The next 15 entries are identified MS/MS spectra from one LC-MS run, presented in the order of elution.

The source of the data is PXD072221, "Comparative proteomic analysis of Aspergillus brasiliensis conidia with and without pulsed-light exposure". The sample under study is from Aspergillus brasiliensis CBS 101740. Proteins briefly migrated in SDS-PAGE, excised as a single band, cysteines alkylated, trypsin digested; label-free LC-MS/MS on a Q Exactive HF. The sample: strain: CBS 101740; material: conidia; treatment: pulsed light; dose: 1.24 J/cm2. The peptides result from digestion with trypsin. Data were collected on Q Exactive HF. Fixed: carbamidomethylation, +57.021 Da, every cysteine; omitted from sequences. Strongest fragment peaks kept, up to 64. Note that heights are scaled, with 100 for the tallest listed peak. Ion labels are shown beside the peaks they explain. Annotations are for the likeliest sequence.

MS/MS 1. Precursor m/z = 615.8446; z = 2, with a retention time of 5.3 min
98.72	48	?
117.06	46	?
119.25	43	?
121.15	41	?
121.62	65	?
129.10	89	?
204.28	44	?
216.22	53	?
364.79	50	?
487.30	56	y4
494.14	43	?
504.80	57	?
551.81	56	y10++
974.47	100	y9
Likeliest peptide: KKEAATDALQR (0.90)
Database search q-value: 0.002
Precursor neutral mass: 1229.675 Da
Stretches of unproven order: E3-D7, A8-R11

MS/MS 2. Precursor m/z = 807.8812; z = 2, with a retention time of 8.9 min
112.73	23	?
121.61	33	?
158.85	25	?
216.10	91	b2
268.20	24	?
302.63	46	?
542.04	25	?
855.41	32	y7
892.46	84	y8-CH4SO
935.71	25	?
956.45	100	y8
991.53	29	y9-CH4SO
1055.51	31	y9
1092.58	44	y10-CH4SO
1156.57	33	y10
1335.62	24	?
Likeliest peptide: TNENTVTNAM(+15.99)YGKR (0.90)
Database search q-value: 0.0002
Precursor neutral mass: 1613.748 Da
Stretches of unproven order: T1-N2, E3-N4, N8-R14

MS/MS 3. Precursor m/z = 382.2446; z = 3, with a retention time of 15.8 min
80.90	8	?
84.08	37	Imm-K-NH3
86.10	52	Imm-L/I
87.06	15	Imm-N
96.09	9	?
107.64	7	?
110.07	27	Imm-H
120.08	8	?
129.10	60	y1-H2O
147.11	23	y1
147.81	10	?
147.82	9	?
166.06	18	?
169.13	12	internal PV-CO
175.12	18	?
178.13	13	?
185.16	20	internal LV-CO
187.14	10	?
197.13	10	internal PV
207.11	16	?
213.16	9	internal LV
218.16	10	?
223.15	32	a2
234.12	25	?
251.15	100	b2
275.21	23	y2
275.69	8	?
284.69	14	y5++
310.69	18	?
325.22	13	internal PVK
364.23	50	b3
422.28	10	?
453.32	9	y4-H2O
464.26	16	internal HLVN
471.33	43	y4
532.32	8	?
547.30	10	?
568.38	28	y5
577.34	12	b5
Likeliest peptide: LHLVNPPVKK (0.99)
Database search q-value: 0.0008
Precursor neutral mass: 1143.712 Da
Stretches of unproven order: L1-H2, V4-N5, P7-V8

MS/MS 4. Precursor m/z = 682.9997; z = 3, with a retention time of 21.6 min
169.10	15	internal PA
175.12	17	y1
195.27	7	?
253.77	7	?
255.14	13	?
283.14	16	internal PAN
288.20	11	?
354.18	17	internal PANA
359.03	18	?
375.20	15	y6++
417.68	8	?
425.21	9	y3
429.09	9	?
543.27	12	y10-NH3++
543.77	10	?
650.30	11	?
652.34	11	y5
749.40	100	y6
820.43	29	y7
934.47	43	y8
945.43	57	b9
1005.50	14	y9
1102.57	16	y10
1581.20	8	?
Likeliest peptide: KAQEASSQDPANAPNIYSR (0.90)
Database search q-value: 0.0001
Precursor neutral mass: 2045.977 Da
Stretches of unproven order: K1-D9, N15-I16, Y17-S18

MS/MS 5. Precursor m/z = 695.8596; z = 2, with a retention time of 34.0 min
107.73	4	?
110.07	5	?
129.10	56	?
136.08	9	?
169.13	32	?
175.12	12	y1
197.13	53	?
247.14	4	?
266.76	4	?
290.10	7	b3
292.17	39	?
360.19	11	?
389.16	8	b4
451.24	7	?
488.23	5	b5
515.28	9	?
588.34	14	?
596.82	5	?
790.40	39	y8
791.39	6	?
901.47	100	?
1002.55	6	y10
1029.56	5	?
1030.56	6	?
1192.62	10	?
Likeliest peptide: SSDVVIPSGSTVSR (0.90)
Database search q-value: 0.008
Precursor neutral mass: 1389.705 Da
Stretches of unproven order: S1-D3, P7-S13

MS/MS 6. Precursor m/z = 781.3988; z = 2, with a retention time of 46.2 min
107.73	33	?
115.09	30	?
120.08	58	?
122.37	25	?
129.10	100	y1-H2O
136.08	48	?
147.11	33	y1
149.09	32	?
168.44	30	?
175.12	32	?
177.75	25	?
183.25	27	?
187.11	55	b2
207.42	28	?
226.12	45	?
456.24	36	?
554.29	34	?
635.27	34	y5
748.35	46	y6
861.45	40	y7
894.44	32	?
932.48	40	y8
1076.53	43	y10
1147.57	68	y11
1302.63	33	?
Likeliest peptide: VSVEAGSALIQACEK (0.99)
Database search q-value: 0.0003
Precursor neutral mass: 1560.783 Da
Stretches of unproven order: V1-S2, V3-E4, G6-S7, Q11-E14

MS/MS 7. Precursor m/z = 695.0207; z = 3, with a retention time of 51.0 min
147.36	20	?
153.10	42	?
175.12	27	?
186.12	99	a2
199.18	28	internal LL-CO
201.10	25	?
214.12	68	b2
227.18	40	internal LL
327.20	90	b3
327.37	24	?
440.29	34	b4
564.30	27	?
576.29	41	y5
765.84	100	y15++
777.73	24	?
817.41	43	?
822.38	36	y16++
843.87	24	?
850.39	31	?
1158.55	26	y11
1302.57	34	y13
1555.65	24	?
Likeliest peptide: NVLLLPMGSSTDAAHSVNEK (0.90)
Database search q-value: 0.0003
Precursor neutral mass: 2082.040 Da
Stretches of unproven order: N1-V2, P6-M7, G8-S9, S10-H15, S16-K20

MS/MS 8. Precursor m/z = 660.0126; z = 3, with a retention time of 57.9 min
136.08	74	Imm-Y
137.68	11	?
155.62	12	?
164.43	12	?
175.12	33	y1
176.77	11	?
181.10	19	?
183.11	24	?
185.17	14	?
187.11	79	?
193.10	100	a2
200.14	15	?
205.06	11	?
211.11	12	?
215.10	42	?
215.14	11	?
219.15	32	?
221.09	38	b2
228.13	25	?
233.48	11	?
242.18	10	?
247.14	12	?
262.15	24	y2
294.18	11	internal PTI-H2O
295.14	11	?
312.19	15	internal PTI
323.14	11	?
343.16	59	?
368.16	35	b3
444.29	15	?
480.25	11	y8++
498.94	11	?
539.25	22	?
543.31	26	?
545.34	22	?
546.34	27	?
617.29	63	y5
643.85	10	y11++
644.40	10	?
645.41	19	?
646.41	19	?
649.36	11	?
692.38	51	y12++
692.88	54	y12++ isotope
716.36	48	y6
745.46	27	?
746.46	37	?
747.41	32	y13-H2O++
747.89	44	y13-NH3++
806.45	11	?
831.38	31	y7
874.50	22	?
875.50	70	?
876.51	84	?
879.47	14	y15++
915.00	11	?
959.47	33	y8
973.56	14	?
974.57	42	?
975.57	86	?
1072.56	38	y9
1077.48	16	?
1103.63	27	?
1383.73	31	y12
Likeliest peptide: GYFVQPTILKDVPEESR (0.99)
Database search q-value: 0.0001
Precursor neutral mass: 1977.016 Da
Stretches of unproven order: G1-Y2, V4-Q5, T7-I8, P13-E15

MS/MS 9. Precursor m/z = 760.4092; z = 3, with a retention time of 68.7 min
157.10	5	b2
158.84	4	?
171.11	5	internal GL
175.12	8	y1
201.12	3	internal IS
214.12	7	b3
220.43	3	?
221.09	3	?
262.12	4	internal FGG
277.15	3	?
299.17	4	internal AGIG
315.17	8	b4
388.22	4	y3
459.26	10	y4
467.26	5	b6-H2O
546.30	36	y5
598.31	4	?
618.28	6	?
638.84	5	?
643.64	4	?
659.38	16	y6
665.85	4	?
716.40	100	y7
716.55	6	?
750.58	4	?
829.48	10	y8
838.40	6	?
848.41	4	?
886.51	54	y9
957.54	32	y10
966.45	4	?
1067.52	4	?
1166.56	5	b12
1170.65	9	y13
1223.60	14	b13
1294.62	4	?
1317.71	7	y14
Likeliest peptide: GVGTGLADKYFGGVAGIGISANVR (0.99)
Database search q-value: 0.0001
Precursor neutral mass: 2278.206 Da
Stretches of unproven order: G1-V2, G5-Y10, N22-V23

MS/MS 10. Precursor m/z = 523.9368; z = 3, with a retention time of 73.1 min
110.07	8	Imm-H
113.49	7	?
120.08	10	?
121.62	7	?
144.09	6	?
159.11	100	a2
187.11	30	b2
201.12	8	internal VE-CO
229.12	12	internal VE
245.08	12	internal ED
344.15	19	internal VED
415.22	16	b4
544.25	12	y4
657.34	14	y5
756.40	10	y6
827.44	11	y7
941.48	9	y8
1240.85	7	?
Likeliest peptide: SVVEDVNAVLEHMK (0.99)
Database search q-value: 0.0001
Precursor neutral mass: 1568.789 Da
Stretches of unproven order: S1-V2, V3-E4, D5-V6, E11-K14

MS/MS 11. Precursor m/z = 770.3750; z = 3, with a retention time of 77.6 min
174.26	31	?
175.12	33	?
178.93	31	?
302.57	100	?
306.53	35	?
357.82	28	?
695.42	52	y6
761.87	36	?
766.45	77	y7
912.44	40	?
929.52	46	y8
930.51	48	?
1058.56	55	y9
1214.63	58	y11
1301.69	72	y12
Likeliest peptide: SSGSGTMSDVVSGVEYAVQAHIK (0.90)
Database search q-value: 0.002
Precursor neutral mass: 2308.103 Da
Stretches of unproven order: S1-V11, G13-V14, V18-K23

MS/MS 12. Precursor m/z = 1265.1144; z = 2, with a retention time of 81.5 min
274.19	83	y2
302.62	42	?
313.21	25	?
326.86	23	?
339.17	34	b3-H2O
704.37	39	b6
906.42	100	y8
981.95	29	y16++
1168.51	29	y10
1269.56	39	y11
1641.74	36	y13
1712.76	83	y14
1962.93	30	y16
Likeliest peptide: EVQPIHLAWWTFDAPEGYDVR (0.90)
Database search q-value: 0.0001
Precursor neutral mass: 2528.214 Da
Stretches of unproven order: E1-I5, F12-D13, A14-D19, V20-R21

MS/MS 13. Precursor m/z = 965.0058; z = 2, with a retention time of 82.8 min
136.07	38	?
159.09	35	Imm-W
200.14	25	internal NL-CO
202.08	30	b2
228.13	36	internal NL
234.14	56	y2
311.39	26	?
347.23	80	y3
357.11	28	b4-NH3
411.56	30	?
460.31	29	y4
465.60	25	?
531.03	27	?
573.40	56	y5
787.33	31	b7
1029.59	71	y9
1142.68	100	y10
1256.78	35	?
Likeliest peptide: NSGDWNLLNDQVLLLSK (0.90)
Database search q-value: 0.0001
Precursor neutral mass: 1927.997 Da
Stretches of unproven order: N1-S2, G3-L7, N9-V12, S16-K17

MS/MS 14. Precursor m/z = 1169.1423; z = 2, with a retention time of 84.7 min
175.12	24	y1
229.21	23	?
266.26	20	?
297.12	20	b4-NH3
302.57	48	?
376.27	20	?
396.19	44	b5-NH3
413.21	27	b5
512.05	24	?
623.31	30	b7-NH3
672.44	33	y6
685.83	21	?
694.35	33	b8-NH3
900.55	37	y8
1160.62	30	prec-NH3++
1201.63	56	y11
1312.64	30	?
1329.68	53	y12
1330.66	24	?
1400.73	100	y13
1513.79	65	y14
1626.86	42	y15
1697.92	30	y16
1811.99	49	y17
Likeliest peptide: QGGAVINALLAQDADVEILAVTR (0.90)
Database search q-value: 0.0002
Precursor neutral mass: 2336.270 Da
Stretches of unproven order: Q1-V5, D13-D15, V16-E17, I18-T22

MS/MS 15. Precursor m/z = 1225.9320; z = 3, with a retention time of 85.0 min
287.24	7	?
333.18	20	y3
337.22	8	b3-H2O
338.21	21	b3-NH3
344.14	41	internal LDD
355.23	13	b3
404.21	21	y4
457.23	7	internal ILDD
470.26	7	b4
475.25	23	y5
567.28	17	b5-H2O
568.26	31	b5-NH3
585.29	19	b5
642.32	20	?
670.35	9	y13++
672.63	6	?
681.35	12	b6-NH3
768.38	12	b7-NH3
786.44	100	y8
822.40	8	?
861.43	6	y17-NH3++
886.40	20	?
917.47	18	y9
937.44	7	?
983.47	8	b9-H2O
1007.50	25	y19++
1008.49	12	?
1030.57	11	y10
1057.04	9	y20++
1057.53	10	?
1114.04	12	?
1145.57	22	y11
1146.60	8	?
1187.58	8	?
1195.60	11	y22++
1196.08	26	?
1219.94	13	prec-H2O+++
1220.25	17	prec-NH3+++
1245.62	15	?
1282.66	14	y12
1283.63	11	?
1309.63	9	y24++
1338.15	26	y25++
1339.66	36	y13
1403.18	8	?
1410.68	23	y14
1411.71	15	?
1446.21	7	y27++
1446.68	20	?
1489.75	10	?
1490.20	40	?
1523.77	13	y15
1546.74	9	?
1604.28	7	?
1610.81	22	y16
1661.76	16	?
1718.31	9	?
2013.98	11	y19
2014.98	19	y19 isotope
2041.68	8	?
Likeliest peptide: QILDDLSSEGEVYNVFQQSLAGHDLMPTLAAGEK (0.99)
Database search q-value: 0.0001
Precursor neutral mass: 3674.774 Da
Stretches of unproven order: Q1-L3, L6-S7, S8-E9, E11-V12, Y13-N14, F16-Q18, P27-L29, G32-K34